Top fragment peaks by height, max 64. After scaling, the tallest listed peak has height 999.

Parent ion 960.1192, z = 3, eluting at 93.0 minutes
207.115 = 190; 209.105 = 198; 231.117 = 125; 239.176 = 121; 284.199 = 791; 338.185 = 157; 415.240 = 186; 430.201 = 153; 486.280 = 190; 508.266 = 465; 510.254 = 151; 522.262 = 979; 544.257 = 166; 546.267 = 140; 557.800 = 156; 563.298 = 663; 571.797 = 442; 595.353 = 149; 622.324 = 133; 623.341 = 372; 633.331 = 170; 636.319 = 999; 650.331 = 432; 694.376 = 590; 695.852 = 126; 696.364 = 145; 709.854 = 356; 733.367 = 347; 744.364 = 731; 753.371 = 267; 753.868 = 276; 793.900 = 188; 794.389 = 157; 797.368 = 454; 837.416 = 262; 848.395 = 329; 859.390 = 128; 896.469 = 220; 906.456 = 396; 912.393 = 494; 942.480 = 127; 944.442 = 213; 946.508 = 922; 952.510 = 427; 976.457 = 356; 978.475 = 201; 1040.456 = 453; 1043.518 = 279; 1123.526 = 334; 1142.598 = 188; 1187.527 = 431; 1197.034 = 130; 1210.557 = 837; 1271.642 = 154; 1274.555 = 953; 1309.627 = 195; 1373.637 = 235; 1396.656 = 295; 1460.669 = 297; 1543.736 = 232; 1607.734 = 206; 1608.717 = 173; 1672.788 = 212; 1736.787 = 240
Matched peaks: 209.11 (internal AH) | 231.12 (internal VM) | 284.20 (b3) | 338.19 (y2) | 415.24 (b4) | 486.28 (b5) | 522.26 (b10(2+)) | 546.27 (y4-NH3) | 563.30 (y4) | 571.80 (b11(2+)) | 623.34 (b6) | 636.32 (b12(2+)) | 650.33 (y5) | 694.38 (b7) | 709.85 (b13(2+)) | 733.37 (y6-CH4SO) | 744.36 (b14-H2O(2+)) | 753.37 (b14(2+)) | 753.87 (b14(2+) iso1) | 793.90 (b15-H2O(2+)) | 797.37 (y6) | 837.42 (b16-H2O(2+)) | 848.40 (y7-CH4SO) | 906.46 (b9) | 912.39 (y7) | 976.46 (y8-CH4SO) | 1040.46 (y8) | 1043.52 (b10) | 1123.53 (y9-CH4SO) | 1142.60 (b11) | 1187.53 (y9) | 1197.03 (y20(2+)) | 1210.56 (y10-CH4SO) | 1271.64 (b12) | 1274.56 (y10) | 1309.63 (y11-CH4SO) | 1373.64 (y11) | 1396.66 (y12-CH4SO) | 1460.67 (y12) | 1543.74 (y13-CH4SO) | 1607.73 (y13) | 1736.79 (y14)
Putative peptide: AIVMAHAPDHVEFSVSFQDM(ox)SPQYR
Reliability: almost certain, 99%
Formula: C127H188N34O39S2; Intensity explained: 77%; Observed mass: 2877.336 Da; Order not fixed by the main ion series: A1-V3, P8-D9, P22-Q23, Y24-R25

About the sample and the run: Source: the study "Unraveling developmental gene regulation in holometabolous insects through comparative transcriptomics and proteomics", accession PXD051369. Species of origin: Bombyx mori. Conditions of this sample: material: whole animal; time: egg, freshly laid (white); stage: egg. Proteolytic enzyme: trypsin. The instrument in this experiment was Orbitrap Exploris 480; ions were fragmented by HCD.